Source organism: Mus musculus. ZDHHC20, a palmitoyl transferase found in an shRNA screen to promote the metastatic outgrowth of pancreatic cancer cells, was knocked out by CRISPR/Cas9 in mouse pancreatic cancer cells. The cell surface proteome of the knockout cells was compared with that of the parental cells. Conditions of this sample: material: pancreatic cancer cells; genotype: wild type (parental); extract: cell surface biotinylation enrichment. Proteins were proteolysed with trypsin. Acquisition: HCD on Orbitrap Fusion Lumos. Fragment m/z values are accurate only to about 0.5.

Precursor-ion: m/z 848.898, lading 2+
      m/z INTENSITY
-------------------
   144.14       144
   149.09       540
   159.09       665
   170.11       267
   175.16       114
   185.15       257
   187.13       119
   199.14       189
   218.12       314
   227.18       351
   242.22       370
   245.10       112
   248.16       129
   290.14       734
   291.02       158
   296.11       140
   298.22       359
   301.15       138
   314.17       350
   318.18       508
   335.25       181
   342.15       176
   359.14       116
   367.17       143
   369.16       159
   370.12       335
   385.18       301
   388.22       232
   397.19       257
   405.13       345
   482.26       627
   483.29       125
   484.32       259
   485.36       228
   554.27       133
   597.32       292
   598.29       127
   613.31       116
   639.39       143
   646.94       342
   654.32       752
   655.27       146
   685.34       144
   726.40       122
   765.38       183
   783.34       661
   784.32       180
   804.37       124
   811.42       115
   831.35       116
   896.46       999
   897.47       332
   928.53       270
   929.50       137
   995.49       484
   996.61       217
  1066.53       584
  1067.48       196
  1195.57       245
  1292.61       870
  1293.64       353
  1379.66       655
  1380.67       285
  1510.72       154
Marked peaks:
y2 248.16
y3 335.25
y4 482.26
y5 597.32
y6 654.32
y7 783.34
y8 896.46
y9 995.49
y10 1066.53
y11 1195.57
y12 1292.61
y12(2+) 646.94
y13 1379.66
y14 1510.72
b2 318.18
b3 405.13
y7-H2O 765.38
b4-H2O 484.32
b5-H2O 613.31
a2 290.14
y4+i 483.29
y6+i 655.27
y7+i 784.32
y8+i 897.47
y9+i 996.61
y10+i 1067.48
y12+i 1293.64
y13+i 1380.67
Candidates:
1. WMSPEAVLEGDFSTK - 0.99
PTMs: none
Calculated monoisotopic mass: 1695.7814 Da
Intensity explained: 58%
Bond coverage: 13 of 14
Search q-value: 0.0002
Organism: Mus musculus
Precursor neutral mass: 1695.781 Da
Residues whose order the peaks leave open: T14-K15